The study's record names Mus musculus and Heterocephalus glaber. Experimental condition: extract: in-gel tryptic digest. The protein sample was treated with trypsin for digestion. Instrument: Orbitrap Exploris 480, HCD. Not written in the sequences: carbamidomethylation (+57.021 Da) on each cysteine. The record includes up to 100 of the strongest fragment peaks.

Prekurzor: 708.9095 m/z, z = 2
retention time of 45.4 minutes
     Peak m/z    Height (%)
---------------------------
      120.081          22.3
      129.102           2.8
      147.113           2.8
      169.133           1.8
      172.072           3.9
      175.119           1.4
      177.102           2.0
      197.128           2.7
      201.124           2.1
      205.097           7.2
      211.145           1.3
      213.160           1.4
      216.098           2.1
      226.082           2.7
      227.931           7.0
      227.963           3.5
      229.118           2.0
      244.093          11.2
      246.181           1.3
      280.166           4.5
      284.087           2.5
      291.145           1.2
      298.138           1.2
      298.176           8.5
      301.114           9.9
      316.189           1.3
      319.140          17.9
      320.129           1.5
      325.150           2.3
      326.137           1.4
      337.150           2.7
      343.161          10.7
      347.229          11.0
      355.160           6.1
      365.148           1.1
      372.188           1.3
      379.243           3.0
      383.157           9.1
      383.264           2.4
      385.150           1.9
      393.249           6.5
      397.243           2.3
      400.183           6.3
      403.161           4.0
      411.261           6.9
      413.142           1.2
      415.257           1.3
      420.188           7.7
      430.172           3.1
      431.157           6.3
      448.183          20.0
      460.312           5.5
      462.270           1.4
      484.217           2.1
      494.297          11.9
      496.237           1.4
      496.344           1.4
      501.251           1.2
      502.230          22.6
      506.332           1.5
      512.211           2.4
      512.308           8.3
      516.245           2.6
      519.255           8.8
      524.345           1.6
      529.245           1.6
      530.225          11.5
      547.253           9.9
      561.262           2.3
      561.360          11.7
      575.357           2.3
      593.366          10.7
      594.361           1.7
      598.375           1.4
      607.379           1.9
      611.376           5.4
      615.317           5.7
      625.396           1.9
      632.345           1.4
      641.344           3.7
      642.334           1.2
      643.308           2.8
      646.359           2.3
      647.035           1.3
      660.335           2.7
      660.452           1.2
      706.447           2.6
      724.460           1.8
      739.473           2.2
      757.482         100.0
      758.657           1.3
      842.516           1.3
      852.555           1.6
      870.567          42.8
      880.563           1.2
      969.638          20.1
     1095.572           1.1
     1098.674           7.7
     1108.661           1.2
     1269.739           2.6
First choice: FGNEVIPVTITVK
Conf.: 99%
Other candidates: -
PTMs: none
Theoretical neutral mass: 1415.8024 Da
Matched intensity: 74%
Backbone bonds with an ion: 11 of 12
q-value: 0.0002
Fragment ions:
| m/z | ion |
|---|---|
| 120.081 | Imm-F |
| 129.102 | y1-H2O |
| 147.113 | y1 |
| 169.133 | internal PV-CO |
| 172.072 | internal GN |
| 177.102 | a2 |
| 197.128 | internal PV |
| 201.124 | internal VT |
| 205.097 | b2 |
| 211.145 | internal IP |
| 213.160 | internal VI |
| 216.098 | internal NE-CO |
| 226.082 | internal NE-H2O |
| 229.118 | internal EV |
| 244.093 | internal NE |
| 246.181 | y2 |
| 280.166 | internal PVT-H2O |
| 291.145 | a3 |
| 298.176 | internal PVT |
| 301.114 | internal GNE |
| 316.189 | internal TIT |
| 319.140 | b3 |
| 325.150 | internal NEV-H2O |
| 343.161 | internal NEV |
| 347.229 | y3 |
| 379.243 | y7^2 |
| 400.183 | internal GNEV |
| 411.261 | internal IPVT |
| 415.257 | internal VTIT |
| 420.188 | a4 |
| 430.172 | b4-H2O |
| 431.157 | b4-NH3 |
| 448.183 | b4 |
| 460.312 | y4 |
| 512.308 | internal PVTIT |
| 519.255 | a5 |
| 529.245 | b5-H2O |
| 530.225 | b5-NH3 |
| 547.253 | b5 |
| 561.360 | y5 |
| 611.376 | internal PVTITV |
| 632.345 | a6 |
| 643.308 | b6-NH3 |
| 660.335 | b6 |
| 739.473 | y7-H2O |
| 757.482 | y7 |
| 852.555 | y8-H2O |
| 870.567 | y8 |
| 969.638 | y9 |
| 1098.674 | y10 |
| 1269.739 | y12 |